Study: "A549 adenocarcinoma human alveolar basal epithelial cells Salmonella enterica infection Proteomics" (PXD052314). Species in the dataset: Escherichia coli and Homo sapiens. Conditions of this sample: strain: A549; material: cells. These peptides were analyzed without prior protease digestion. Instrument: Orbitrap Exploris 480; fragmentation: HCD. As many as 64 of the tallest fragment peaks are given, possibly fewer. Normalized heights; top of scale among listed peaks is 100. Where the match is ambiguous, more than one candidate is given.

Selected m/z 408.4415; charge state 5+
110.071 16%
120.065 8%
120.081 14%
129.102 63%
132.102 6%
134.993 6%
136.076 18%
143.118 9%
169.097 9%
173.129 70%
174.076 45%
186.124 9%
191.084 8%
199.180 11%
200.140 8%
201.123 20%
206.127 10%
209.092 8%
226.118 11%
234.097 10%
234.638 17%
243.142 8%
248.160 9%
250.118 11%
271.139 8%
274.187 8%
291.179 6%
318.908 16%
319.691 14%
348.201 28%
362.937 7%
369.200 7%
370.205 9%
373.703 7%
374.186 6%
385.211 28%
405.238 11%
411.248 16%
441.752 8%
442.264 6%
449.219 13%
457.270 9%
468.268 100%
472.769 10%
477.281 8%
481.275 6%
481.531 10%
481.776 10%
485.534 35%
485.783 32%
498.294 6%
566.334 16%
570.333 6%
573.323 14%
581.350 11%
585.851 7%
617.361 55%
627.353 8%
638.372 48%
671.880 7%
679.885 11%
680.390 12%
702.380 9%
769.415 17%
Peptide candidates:
1. VNKMKKEGKLIMGIGHRV	very strong
Mods: none
Chemical formula: C89H160N28O22S2
Theoretical neutral mass: 2037.1703 Da
Matched intensity: 35%
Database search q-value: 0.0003
From protein: ATP-citrate synthase (ACLY, P53396)
Neutral mass: 2037.171 Da
Order taken from the database: V1-K3, M4-K5, K6-K9, R17-V18
Explained peaks: [(110.071, "Imm-H"), (186.124, "a2"), (201.123, "b5^3"), (206.127, "y3^2"), (234.638, "y4^2"), (274.187, "y2"), (291.179, "y5^2"), (319.691, "y6^2"), (374.186, "internal NKM"), (385.211, "y7^2"), (411.248, "y3"), (441.752, "y8^2"), (468.268, "y4"), (498.294, "y9^2"), (566.334, "y15^3"), (570.333, "b10-NH3^2"), (581.350, "y5"), (638.372, "y6"), (769.415, "y7")]